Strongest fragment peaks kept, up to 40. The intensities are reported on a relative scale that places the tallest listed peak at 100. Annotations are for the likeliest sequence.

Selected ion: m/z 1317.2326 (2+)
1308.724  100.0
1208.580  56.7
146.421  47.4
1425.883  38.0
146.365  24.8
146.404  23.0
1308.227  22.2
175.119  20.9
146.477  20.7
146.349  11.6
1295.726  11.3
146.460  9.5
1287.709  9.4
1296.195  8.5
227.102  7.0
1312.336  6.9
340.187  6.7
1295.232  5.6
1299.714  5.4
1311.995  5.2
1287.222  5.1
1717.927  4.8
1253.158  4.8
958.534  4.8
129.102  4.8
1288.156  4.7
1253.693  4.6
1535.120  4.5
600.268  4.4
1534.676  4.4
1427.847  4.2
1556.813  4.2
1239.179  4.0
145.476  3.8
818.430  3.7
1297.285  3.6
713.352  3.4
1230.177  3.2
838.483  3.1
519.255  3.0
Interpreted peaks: 175.119 (y1) | 519.255 (internal FQDK) | 818.430 (b7) | 958.534 (y8) | 1208.580 (b10) | 1230.177 (b21^2) | 1308.227 (precursor-H2O^2) | 1308.724 (precursor-NH3^2) | 1425.883 (y12)
Assignment: KGFNNTRFQDKILIVNLSQLER
Assignment confidence: low, 60%
Other candidates: none found

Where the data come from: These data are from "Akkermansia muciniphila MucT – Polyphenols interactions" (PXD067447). The biological source of the sample is Akkermansia muciniphila ATCC BAA-835. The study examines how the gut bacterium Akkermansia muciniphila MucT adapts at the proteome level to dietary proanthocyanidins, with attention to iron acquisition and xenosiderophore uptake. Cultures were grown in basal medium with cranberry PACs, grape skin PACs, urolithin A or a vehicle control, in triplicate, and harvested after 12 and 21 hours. The sample: strain: MucT (ATCC BAA-835); material: cells; medium: basal medium; treatment: vehicle control; time: 21 h. Digestion was done with trypsin. Acquisition details: instrument Orbitrap Exploris 480, fragmentation HCD.